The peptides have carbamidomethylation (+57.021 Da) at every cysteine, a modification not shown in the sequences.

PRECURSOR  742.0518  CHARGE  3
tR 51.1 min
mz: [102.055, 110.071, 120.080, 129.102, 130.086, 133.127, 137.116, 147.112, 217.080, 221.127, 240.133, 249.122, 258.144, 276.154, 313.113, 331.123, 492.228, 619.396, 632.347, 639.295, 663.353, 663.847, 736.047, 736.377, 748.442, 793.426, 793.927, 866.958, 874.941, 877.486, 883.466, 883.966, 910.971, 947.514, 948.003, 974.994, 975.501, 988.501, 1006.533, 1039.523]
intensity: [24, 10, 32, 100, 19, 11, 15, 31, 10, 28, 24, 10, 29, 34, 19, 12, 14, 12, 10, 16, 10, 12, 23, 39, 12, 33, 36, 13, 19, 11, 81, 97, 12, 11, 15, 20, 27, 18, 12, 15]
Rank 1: GGSEKPKRPVSAMFIFSEEK
Reliability: probable, 90%
Also possible: nothing close
Monoisotopic mass: 2223.1358 Da
Precursor error: -1.0 ppm
Bond coverage: 7 of 19
Protein: Nucleolar transcription factor 1 (UBTF, P17480)
Protein positions: 402-421
Neutral mass: 2223.134 Da
Matched peaks:
m/z 147.112: y1
m/z 276.154: y2
m/z 492.228: y4
m/z 639.295: y5
m/z 883.466: y15++
m/z 947.514: y16++
m/z 331.123: b4
m/z 663.353: b13++
m/z 793.426: b15++
m/z 866.958: b16++
m/z 974.994: b18++
m/z 1039.523: b19++
m/z 129.102: y1-H2O
m/z 130.086: y1-NH3
m/z 258.144: y2-H2O
m/z 313.113: b4-H2O
m/z 736.047: parent-H2O+++
m/z 736.377: parent-NH3+++
m/z 217.080: int. SE
m/z 102.055: immonium E
m/z 120.080: immonium F
m/z 793.927: b15++ isotope
m/z 883.966: y15++ isotope
m/z 975.501: b18++ isotope

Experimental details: Sample origin: Homo sapiens. Sample conditions: extract: whole proteome; method: triplex SILAC (light/medium/heavy), basic reversed-phase fractionation, Q Exactive; silac mix: light lenalidomide 1 uM, medium lenalidomide 10 uM, heavy DMSO; fraction: 18. The digest was prepared with trypsin. Precursor fragmentation: HCD.